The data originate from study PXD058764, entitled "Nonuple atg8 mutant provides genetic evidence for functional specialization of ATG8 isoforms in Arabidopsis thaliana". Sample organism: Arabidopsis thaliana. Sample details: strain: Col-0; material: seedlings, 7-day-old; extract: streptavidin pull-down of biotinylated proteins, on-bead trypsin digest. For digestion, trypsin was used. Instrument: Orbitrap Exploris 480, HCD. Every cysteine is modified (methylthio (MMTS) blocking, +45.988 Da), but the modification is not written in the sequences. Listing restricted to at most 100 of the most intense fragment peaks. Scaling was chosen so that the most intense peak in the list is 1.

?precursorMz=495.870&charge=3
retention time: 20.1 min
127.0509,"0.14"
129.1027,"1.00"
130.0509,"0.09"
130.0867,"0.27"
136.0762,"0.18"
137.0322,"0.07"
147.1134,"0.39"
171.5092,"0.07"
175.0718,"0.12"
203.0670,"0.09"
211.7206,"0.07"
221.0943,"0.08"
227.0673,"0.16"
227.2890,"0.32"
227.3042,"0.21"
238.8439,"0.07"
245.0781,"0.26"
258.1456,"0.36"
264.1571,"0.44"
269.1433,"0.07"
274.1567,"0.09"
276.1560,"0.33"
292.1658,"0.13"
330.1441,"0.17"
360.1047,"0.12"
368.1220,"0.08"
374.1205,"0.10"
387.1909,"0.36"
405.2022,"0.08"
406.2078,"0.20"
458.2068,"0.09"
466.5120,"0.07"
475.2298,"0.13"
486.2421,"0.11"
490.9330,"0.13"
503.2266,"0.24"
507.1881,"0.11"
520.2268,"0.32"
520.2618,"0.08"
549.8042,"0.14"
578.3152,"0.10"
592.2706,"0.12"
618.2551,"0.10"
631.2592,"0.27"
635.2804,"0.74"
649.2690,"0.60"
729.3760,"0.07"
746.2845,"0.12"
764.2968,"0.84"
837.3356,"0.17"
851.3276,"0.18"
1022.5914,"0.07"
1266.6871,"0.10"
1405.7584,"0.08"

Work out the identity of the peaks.
y1 +K	147.1134
y2 +E	276.1560
y3 +E	405.2022
y4 +D	520.2268
y5 +E	649.2690
y6 +D	764.2968
y7 +S	851.3276
b2 +KY	292.1658
b4 +GG	406.2078
b6 +ND	635.2804
b8 +SD	837.3356
y1-H2O	129.1027
y1-NH3	130.0867
y2-H2O	258.1456
y3-H2O	387.1909
y5-H2O	631.2592
y6-H2O	746.2845
b2-H2O	274.1567
b5-NH3	503.2266
b6-NH3	618.2551
int. DS-CO	175.0718
int. DS	203.0670
int. YG	221.0943
int. DE-H2O	227.0673
int. DE	245.0781
int. DED	360.1047
int. EDE	374.1205
Imm-Y	136.0762

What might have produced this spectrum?
KYGGNDSDEDEEK (confidence 0.99)

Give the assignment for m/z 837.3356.
The peak at m/z 837.3356 is b8: the first 8 residues (KYGGNDSD), charge 1+.

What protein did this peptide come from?
Uncharacterized protein At5g39570 (At5g39570, Q9FKA5), residues 351 to 363; number of other genes with the same peptide: 1.